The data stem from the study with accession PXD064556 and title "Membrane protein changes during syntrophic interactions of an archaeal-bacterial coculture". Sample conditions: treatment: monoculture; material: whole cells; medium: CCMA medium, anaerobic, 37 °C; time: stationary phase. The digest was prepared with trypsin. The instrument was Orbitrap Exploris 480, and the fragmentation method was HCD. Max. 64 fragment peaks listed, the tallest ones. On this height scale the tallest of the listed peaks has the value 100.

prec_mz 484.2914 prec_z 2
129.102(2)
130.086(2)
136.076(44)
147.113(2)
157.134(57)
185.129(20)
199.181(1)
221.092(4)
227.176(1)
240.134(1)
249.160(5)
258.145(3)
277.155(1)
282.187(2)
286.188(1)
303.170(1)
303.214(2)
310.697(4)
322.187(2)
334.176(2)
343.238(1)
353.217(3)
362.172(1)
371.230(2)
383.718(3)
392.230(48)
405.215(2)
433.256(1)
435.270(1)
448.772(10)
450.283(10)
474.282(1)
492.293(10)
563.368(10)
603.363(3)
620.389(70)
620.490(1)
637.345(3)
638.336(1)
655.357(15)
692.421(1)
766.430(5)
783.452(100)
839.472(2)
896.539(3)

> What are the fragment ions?
129.102 is y1-H2O+ | 130.086 is y1-NH3+ | 136.076 is immonium Y | 147.113 is y1+ | 157.134 is a2+ | 185.129 is b2+ | 221.092 is internal YG | 249.160 is internal LY-CO | 277.155 is internal LY | 282.187 is y4++ | 286.188 is y2-NH3+ | 303.214 is y2+ | 310.697 is y5++ | 334.176 is internal LYG | 383.718 is y6-NH3++ | 392.230 is y6++ | 405.215 is b4+ | 433.256 is y3-NH3+ | 448.772 is y7++ | 450.283 is y3+ | 474.282 is internal GLFR | 563.368 is y4+ | 603.363 is y5-NH3+ | 620.389 is y5+ | 766.430 is y6-NH3+ | 783.452 is y6+ | 896.539 is y7+

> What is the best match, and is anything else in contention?
ALYGLFRK
Est. probability: 99%

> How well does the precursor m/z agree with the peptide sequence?
Against the calculated m/z of 484.2898, the error is +3.3 ppm.

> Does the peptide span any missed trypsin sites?
Yes; the enzyme missed 1, after R7.